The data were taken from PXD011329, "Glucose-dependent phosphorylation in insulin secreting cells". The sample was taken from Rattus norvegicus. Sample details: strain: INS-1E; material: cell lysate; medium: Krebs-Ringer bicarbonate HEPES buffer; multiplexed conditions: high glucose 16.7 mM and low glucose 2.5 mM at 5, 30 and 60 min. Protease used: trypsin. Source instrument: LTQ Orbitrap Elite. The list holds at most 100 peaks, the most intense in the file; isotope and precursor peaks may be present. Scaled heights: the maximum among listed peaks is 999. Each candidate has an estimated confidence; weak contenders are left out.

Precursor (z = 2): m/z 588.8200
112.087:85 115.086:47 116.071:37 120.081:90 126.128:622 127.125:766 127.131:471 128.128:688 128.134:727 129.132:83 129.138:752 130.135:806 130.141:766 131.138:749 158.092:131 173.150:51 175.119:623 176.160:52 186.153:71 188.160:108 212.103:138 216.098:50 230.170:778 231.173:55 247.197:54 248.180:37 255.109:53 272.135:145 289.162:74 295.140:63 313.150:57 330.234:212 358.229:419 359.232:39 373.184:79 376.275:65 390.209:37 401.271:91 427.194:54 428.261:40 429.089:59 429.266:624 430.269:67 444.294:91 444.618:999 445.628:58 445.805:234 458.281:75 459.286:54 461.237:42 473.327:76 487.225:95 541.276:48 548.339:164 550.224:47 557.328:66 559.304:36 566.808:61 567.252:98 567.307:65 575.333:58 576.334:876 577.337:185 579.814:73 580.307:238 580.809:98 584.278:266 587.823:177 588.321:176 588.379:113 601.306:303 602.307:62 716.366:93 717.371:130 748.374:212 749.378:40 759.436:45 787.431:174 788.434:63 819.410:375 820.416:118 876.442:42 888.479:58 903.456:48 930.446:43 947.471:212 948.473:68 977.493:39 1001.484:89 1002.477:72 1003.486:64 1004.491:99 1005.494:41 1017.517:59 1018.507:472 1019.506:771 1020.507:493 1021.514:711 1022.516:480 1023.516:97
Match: [TMT6plex]-QAFPNTNR [0.99]
Modified residues: a TMT 6/10/11-plex tag on the N-terminus | Formula: C48[13C]4H82N15[15N]O15 | Monoisotopic mass: 1175.6250 Da | Precursor mass error: +0.4 ppm | Cleavages seen: 6 of 7 | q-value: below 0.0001 | Stretches of unproven order: P4-N5
Annotated peaks:
112.087 immonium R-NH3
120.081 immonium F
126.128 reporter
127.125 reporter
127.131 reporter
128.128 reporter
128.134 reporter
129.132 reporter
129.138 reporter
130.135 reporter
130.141 reporter
131.138 reporter
158.092 y1-NH3
175.119 y1
212.103 internal PN
216.098 internal NT
230.170 cleaved tag
231.173 cleaved tag+i
272.135 y2-NH3
289.162 y2
295.140 internal PNT-H2O
313.150 internal PNT
330.234 a1
358.229 b1
359.232 b1+i
373.184 y3-NH3
390.209 y3
401.271 a2
427.194 internal PNTN
429.266 b2
430.269 b2+i
487.225 y4-NH3
548.339 a3
559.304 b3-NH3
576.334 b3
577.337 b3+i
579.814 p-H2O^2
580.307 p-NH3^2
580.809 p-NH3^2+i
584.278 y5-NH3
601.306 y5
602.307 y5+i
748.374 y6
749.378 y6+i
759.436 a5
787.431 b5
788.434 b5+i
819.410 y7
820.416 y7+i
888.479 b6